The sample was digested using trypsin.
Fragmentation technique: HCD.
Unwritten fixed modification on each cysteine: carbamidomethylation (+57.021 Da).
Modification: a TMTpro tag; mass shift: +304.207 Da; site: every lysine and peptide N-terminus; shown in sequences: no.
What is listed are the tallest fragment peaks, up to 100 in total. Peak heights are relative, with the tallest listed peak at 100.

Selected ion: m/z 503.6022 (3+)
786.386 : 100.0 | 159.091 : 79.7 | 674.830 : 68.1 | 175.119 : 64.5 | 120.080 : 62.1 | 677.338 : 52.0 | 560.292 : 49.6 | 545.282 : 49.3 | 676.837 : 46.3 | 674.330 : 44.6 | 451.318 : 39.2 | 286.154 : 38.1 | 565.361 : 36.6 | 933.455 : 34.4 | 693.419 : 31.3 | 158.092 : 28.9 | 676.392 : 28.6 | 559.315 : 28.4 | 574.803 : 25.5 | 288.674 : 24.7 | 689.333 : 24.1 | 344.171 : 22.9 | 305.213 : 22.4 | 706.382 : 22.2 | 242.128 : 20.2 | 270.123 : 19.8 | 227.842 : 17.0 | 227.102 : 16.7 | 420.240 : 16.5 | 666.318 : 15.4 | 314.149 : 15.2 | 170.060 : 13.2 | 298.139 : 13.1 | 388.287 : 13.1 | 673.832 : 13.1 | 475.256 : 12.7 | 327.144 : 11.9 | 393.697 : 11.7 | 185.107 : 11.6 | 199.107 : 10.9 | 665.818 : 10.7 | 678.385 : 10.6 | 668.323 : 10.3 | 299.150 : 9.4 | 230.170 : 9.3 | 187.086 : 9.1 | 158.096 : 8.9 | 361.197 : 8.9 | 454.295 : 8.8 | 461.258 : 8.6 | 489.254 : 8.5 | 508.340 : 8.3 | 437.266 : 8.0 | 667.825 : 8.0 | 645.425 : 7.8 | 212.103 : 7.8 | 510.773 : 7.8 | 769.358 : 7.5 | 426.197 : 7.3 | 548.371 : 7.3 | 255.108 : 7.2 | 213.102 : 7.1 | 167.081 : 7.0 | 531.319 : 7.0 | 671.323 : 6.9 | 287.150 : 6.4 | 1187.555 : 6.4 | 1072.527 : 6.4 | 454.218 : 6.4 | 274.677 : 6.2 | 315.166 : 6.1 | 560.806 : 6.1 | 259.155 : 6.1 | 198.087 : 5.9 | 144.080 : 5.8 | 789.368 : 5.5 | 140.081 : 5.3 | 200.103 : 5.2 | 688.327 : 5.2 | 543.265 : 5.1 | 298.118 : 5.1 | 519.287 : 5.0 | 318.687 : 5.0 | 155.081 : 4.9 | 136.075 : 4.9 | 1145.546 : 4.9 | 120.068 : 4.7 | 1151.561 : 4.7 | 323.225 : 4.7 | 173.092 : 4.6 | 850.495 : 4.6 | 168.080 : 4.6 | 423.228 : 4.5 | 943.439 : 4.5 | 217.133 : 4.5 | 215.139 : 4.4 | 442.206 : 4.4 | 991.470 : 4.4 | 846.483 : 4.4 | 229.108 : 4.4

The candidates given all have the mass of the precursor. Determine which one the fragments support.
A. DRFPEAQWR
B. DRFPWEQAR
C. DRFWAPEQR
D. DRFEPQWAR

A
For the b and y ions, the match counts are 14 for A, 8 for B, 7 for C and 9 for D.

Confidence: 99%
Fragment matches:
y1: 175.12
y2: 361.20
y3: 489.25
y4: 560.29
y5: 689.33
y6: 786.39
y6²⁺: 393.70
y7: 933.46
y8²⁺: 545.28
b1: 420.24
b2²⁺: 288.67
b5²⁺: 475.26
b6²⁺: 510.77
b7²⁺: 574.80
y1-NH3: 158.09
y2-NH3: 344.17
y4-NH3: 543.27
y5-H2O: 671.32
y6-NH3: 769.36
y8-NH3: 1072.53
b2-NH3: 559.32
b3-NH3: 706.38
PE-CO internal: 199.11
AQ internal: 200.10
PE internal: 227.10
PEA internal: 298.14
PEAQ internal: 426.20
Imm-F: 120.08
Imm-W: 159.09
cleaved tag: 305.21